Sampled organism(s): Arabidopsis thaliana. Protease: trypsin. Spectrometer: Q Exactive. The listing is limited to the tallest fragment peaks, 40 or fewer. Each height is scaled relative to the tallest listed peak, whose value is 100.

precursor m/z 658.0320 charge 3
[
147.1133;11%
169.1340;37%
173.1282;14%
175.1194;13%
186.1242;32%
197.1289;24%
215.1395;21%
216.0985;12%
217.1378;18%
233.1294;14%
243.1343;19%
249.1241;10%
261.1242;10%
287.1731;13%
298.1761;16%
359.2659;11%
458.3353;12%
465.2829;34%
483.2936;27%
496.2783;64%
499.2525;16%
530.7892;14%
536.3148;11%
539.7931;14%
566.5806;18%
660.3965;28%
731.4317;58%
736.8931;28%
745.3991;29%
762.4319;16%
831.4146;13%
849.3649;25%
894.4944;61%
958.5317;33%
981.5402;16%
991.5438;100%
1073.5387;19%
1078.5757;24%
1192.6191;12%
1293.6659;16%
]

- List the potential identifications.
  GKTPVPVTNSPYASDVLVK
Reliability: confident, 99%
Competing matches: -

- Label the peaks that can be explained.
  147.1133,y1
169.1340,int(PV-28)
186.1242,b2
197.1289,int(PV)
216.0985,int(TN)
233.1294,int(PY-28)
261.1242,int(PY)
287.1731,b3
298.1761,int(TPV)
359.2659,y3
458.3353,y4
465.2829,b5-18
483.2936,b5
496.2783,y9(2+)
499.2525,int(PVTNS)
530.7892,b11-18(2+)
539.7931,b11(2+)
660.3965,y6
731.4317,y7
736.8931,y14-17(2+)
745.3991,y14(2+)
981.5402,b10
991.5438,y9
1192.6191,y11
1293.6659,y12

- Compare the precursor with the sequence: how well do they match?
  +3.3 ppm, based on a calculated m/z of 658.0298.

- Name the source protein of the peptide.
  Glycine-rich domain-containing protein 1 (GRDP1, Q9ZQ47), residues 293 to 311 (shared; other genes: 5).

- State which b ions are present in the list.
  b2, b3, b5, b10 and b11.